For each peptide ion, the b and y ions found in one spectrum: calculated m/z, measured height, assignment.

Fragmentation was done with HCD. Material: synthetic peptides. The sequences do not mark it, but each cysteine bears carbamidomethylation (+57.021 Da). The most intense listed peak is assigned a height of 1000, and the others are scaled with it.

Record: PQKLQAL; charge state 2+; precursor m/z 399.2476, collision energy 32
x: 132.102, intensity: 1000, id: y1
x: 203.139, intensity: 630, id: y2
x: 226.119, intensity: 950, id: b2
x: 234.152, intensity: 40, id: b4 2+
x: 298.182, intensity: 80, id: b5 2+
x: 331.198, intensity: 120, id: y3
x: 333.700, intensity: 100, id: b6 2+
x: 354.214, intensity: 390, id: b3
x: 467.298, intensity: 410, id: b4
x: 572.377, intensity: 350, id: y5
x: 595.356, intensity: 190, id: b5
x: 666.393, intensity: 250, id: b6
x: 700.435, intensity: 310, id: y6

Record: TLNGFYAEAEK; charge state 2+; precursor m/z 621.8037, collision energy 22
x: 147.113, intensity: 30, id: y1
x: 215.139, intensity: 600, id: b2
x: 276.155, intensity: 20, id: y2
x: 329.182, intensity: 90, id: b3
x: 347.193, intensity: 50, id: y3
x: 386.203, intensity: 50, id: b4
x: 476.235, intensity: 40, id: y4
x: 514.738, intensity: 220, id: y9 2+
x: 533.272, intensity: 30, id: b5
x: 547.272, intensity: 100, id: y5
x: 571.280, intensity: 60, id: y10 2+
x: 696.335, intensity: 10, id: b6
x: 710.336, intensity: 250, id: y6
x: 857.404, intensity: 100, id: y7
x: 914.425, intensity: 290, id: y8
x: 1028.468, intensity: 1000, id: y9

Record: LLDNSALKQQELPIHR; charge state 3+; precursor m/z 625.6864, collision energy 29
x: 175.119, intensity: 216, id: y1
x: 227.175, intensity: 243, id: b2
x: 261.661, intensity: 135, id: y4 2+
x: 312.178, intensity: 54, id: y2
x: 342.202, intensity: 81, id: b3
x: 425.262, intensity: 27, id: y3
x: 492.280, intensity: 27, id: b9 2+
x: 522.315, intensity: 622, id: y4
x: 543.277, intensity: 27, id: b5
x: 574.830, intensity: 135, id: y9 2+
x: 614.314, intensity: 108, id: b6
x: 620.830, intensity: 27, id: b11 2+
x: 631.372, intensity: 108, id: y10 2+
x: 635.399, intensity: 162, id: y5
x: 666.891, intensity: 108, id: y11 2+
x: 710.407, intensity: 135, id: y12 2+
x: 764.441, intensity: 135, id: y6
x: 767.428, intensity: 270, id: y13 2+
x: 824.942, intensity: 1000, id: y14 2+
x: 881.484, intensity: 189, id: y15 2+
x: 892.500, intensity: 108, id: y7
x: 1020.559, intensity: 135, id: y8
x: 1148.653, intensity: 54, id: y9

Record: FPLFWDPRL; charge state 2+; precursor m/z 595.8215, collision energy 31
x: 245.128, intensity: 140, id: b2
x: 358.213, intensity: 150, id: b3
x: 385.256, intensity: 1000, id: y3
x: 505.281, intensity: 50, id: b4
x: 522.287, intensity: 90, id: y8 2+
x: 686.362, intensity: 90, id: y5
x: 806.387, intensity: 180, id: b6
x: 833.430, intensity: 160, id: y6
x: 946.515, intensity: 120, id: y7
x: 1043.567, intensity: 20, id: y8

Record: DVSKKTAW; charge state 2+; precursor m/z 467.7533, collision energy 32
x: 205.097, intensity: 620, id: y1
x: 215.103, intensity: 230, id: b2
x: 276.134, intensity: 130, id: y2
x: 302.135, intensity: 60, id: b3
x: 360.706, intensity: 370, id: y6 2+
x: 410.240, intensity: 200, id: y7 2+
x: 505.277, intensity: 360, id: y4
x: 633.372, intensity: 260, id: y5
x: 659.372, intensity: 80, id: b6
x: 720.404, intensity: 1000, id: y6
x: 730.409, intensity: 240, id: b7

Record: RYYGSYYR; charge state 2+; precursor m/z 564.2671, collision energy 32
x: 175.119, intensity: 1000, id: y1
x: 320.172, intensity: 77, id: b2
x: 338.182, intensity: 77, id: y2
x: 483.235, intensity: 58, id: b3
x: 501.246, intensity: 38, id: y3
x: 540.257, intensity: 96, id: b4
x: 588.278, intensity: 58, id: y4
x: 627.289, intensity: 385, id: b5
x: 645.299, intensity: 250, id: y5
x: 790.352, intensity: 904, id: b6
x: 808.362, intensity: 615, id: y6
x: 953.415, intensity: 461, id: b7
x: 971.426, intensity: 885, id: y7

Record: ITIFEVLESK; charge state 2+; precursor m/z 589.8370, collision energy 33
x: 147.113, intensity: 40, id: y1
x: 215.139, intensity: 610, id: b2
x: 234.145, intensity: 220, id: y2
x: 328.223, intensity: 20, id: b3
x: 363.187, intensity: 170, id: y3
x: 426.229, intensity: 30, id: y7 2+
x: 476.271, intensity: 240, id: y4
x: 482.771, intensity: 20, id: y8 2+
x: 575.340, intensity: 250, id: y5
x: 604.334, intensity: 10, id: b5
x: 703.403, intensity: 30, id: b6
x: 704.383, intensity: 420, id: y6
x: 851.451, intensity: 1000, id: y7
x: 964.535, intensity: 690, id: y8
x: 1065.583, intensity: 360, id: y9

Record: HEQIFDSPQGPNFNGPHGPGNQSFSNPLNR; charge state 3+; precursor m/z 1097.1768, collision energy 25
x: 267.109, intensity: 667, id: b2
x: 508.251, intensity: 333, id: b4
x: 770.347, intensity: 667, id: b6
x: 1104.520, intensity: 333, id: y21 2+
x: 1217.076, intensity: 667, id: y23 2+
x: 1260.592, intensity: 1000, id: y24 2+
x: 1391.640, intensity: 333, id: y26 2+

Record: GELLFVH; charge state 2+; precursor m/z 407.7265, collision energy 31
x: 156.077, intensity: 1000, id: y1
x: 187.071, intensity: 290, id: b2
x: 255.145, intensity: 330, id: y2
x: 300.155, intensity: 80, id: b3
x: 402.214, intensity: 260, id: y3
x: 515.298, intensity: 250, id: y4
x: 628.382, intensity: 150, id: y5

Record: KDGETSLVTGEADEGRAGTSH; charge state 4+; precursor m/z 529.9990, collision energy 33
x: 156.077, intensity: 1000, id: y1
x: 243.109, intensity: 120, id: y2
x: 244.129, intensity: 40, id: b2
x: 343.172, intensity: 80, id: y7 2+
x: 366.182, intensity: 20, id: b7 2+
x: 401.178, intensity: 30, id: y4
x: 407.694, intensity: 120, id: y8 2+
x: 415.716, intensity: 20, id: b8 2+
x: 429.857, intensity: 30, id: y13 3+
x: 430.193, intensity: 60, id: b4
x: 465.207, intensity: 170, id: y9 2+
x: 466.240, intensity: 70, id: b9 2+
x: 472.215, intensity: 120, id: y5
x: 494.751, intensity: 20, id: b10 2+
x: 500.726, intensity: 350, id: y10 2+
x: 531.241, intensity: 40, id: b5
x: 565.247, intensity: 170, id: y11 2+
x: 593.758, intensity: 510, id: y12 2+
x: 618.273, intensity: 200, id: b6
x: 628.316, intensity: 20, id: y6
x: 644.282, intensity: 550, id: y13 2+
x: 685.338, intensity: 100, id: y7
x: 693.816, intensity: 70, id: y14 2+
x: 731.357, intensity: 400, id: b7
x: 814.380, intensity: 60, id: y8
x: 830.425, intensity: 100, id: b8
x: 929.407, intensity: 90, id: y9
x: 1000.444, intensity: 60, id: y10

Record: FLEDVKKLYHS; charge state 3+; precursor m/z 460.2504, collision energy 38
x: 106.050, intensity: 100, id: y1
x: 243.109, intensity: 1000, id: y2
x: 261.160, intensity: 230, id: b2
x: 324.179, intensity: 20, id: y5 2+
x: 388.227, intensity: 160, id: y6 2+
x: 406.172, intensity: 330, id: y3
x: 437.761, intensity: 210, id: y7 2+
x: 487.289, intensity: 10, id: b8 2+
x: 495.274, intensity: 130, id: y8 2+
x: 505.229, intensity: 20, id: b4
x: 519.256, intensity: 220, id: y4
x: 559.796, intensity: 120, id: y9 2+
x: 616.338, intensity: 80, id: y10 2+
x: 647.351, intensity: 410, id: y5
x: 775.446, intensity: 220, id: y6
x: 874.515, intensity: 40, id: y7
x: 989.541, intensity: 90, id: y8
x: 1118.584, intensity: 20, id: y9

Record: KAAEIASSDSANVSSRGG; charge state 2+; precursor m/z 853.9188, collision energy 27
x: 200.139, intensity: 130, id: b2
x: 271.176, intensity: 150, id: b3
x: 289.162, intensity: 30, id: y3
x: 376.194, intensity: 120, id: y4
x: 400.219, intensity: 330, id: b4
x: 463.226, intensity: 370, id: y5
x: 513.303, intensity: 600, id: b5
x: 562.294, intensity: 110, id: y6
x: 584.340, intensity: 460, id: b6
x: 671.372, intensity: 240, id: b7
x: 676.337, intensity: 140, id: y7
x: 747.374, intensity: 110, id: y8
x: 754.353, intensity: 30, id: y16 2+
x: 758.404, intensity: 80, id: b8
x: 787.892, intensity: 140, id: b16 2+
x: 789.871, intensity: 40, id: y17 2+
x: 816.403, intensity: 100, id: b17 2+
x: 834.406, intensity: 520, id: y9
x: 873.431, intensity: 290, id: b9
x: 949.433, intensity: 200, id: y10
x: 960.463, intensity: 50, id: b10
x: 1031.500, intensity: 60, id: b11
x: 1036.465, intensity: 400, id: y11
x: 1123.497, intensity: 830, id: y12
x: 1145.543, intensity: 40, id: b12
x: 1194.535, intensity: 1000, id: y13
x: 1244.612, intensity: 120, id: b13
x: 1307.619, intensity: 350, id: y14
x: 1507.698, intensity: 60, id: y16